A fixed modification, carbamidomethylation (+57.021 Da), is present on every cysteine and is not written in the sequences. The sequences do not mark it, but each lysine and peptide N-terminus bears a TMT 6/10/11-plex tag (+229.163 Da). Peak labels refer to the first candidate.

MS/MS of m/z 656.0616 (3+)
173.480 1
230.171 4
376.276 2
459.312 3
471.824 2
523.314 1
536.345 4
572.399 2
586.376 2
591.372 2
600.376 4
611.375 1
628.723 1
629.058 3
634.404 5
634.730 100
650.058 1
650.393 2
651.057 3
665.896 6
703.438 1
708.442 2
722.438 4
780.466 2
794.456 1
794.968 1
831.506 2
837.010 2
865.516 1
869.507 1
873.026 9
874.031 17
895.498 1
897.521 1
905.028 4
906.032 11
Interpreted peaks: 376.276: y1, 523.314: y2, 895.498: y5, 471.824: b4^2+, 536.345: b5^2+, 600.376: b6^2+, 665.896: b7^2+, 722.438: b8^2+, 459.312: y2-CH4SO, 572.399: y3-CH4SO, 703.438: y4-CH4SO, 591.372: b6-H2O^2+, 634.730: precursor-CH4SO^3+, 650.058: precursor-H2O^3+, 650.393: precursor-NH3^3+, 230.171: intact tag
Rank 1: LEKLEQMLM[+15.9949]K
Confidence: probable, 90%
Could also be: n/a
Modified residues: oxidation on M9
Chemical formula: C79[13C]12H159N16[15N]3O23S2
Cleavages seen: 6 of 9
Protein's organism: Chlamydomonas reinhardtii
Precursor neutral mass: 1965.163 Da
Order not shown by the fragments: L1-L4

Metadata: The material is from Chlamydomonas reinhardtii. Sample conditions: material: extracellular vesicles from culture medium. Proteolysis was carried out with trypsin. The instrument in this experiment was Orbitrap Fusion; ions were fragmented by HCD.